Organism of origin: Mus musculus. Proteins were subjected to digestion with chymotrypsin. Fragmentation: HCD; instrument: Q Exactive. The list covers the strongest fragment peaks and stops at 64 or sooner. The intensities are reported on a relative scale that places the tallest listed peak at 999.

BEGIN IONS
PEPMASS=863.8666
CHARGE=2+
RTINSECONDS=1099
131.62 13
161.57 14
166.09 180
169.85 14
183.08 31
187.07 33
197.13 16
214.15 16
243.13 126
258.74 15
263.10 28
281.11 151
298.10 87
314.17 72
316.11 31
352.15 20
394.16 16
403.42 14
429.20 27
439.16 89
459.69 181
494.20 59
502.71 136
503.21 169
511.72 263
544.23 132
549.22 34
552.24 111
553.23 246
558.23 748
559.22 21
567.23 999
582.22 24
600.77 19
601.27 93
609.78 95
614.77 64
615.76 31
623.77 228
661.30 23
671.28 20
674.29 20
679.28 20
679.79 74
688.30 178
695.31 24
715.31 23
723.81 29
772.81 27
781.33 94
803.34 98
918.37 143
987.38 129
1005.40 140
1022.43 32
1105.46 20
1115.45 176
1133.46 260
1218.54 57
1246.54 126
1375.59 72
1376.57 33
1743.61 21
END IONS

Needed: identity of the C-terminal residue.
It is phenylalanine (F).

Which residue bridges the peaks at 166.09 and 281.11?
Gap: 115.02 | Match: aspartate (D) | Residue mass: 115.03

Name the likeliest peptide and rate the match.
(ac)-SGDHLHNDSQIEADF [confident, 99%]

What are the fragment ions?
166.09 → y_1+
187.07 → b_2+
243.13 → int(IE)
263.10 → y_2-H2O+
281.11 → y_2+
298.10 → int(EAD-H2O)
314.17 → int(IEA)
316.11 → int(EAD)
352.15 → y_3+
429.20 → int(IEAD)
439.16 → b_4+
459.69 → b_8++
494.20 → b_9-H2O++
503.21 → b_9++
552.24 → b_5+
558.23 → b_10-H2O++
567.23 → b_10++
614.77 → b_11-H2O++
623.77 → b_11++
671.28 → b_6-H2O+
679.28 → b_12-H2O++
679.79 → b_12-NH3++
688.30 → b_12++
715.31 → b_13-NH3++
723.81 → b_13++
772.81 → b_14-NH3++
781.33 → b_14++
803.34 → b_7+
918.37 → b_8+
987.38 → b_9-H2O+
1005.40 → b_9+
1105.46 → a_10+
1115.45 → b_10-H2O+
1133.46 → b_10+
1218.54 → a_11+
1246.54 → b_11+
1375.59 → b_12+

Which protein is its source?
DNA topoisomerase 1 (Top1, Q04750), residues 2 to 16.